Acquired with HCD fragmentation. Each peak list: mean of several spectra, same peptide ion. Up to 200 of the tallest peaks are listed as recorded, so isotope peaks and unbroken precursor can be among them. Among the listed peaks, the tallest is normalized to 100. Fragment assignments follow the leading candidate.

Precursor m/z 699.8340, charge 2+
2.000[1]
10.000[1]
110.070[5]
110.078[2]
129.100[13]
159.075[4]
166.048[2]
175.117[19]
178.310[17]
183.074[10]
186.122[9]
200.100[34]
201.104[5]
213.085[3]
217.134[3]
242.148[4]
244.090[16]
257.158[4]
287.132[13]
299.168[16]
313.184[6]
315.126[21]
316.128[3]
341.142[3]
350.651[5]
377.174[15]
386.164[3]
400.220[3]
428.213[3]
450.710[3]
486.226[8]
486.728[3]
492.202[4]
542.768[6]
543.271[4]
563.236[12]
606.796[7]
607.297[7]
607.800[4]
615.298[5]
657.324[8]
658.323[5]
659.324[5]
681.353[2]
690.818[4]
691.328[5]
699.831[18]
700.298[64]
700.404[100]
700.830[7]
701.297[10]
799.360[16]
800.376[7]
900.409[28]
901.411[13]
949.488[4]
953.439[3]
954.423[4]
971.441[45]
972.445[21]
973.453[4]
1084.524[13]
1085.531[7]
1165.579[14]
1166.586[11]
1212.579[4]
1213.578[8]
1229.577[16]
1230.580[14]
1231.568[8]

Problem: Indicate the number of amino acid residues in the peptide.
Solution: Residues: 14.

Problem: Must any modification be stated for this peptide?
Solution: No modification to report.

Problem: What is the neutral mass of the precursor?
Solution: 1397.653 Da, i.e. (m/z − 1.00728) × 2.

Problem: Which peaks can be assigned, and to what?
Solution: 175.117 y1; 377.174 y3; 492.202 y4; 563.236 y5; 799.360 y7; 900.409 y8; 450.710 y8²⁺; 971.441 y9; 486.226 y9²⁺; 1084.524 y10; 542.768 y10²⁺; 1212.579 y12; 606.796 y12²⁺; 244.090 b3; 315.126 b4; 428.213 b5; 953.439 y9-H2O; 954.423 y9-NH3; 681.353 b8-H2O; 159.075 a2; 287.132 a4; 400.220 a5; 690.818 precursor-H2O²⁺; 699.831 precursor²⁺; 242.148 int. GAI; 313.184 int. GAIA; 110.070 H immonium; 316.128 b4 iso1; 486.728 y9²⁺ iso1; 543.271 y10²⁺ iso1; 607.297 y12²⁺ iso1; 607.800 y12²⁺ iso2; 691.328 precursor-H2O²⁺ iso1; 800.376 y7 iso1; 901.411 y8 iso1; 972.445 y9 iso1; 973.453 y9 iso2; 1085.531 y10 iso1

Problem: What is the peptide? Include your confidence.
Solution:
  GEGAIATVHADSDR	confident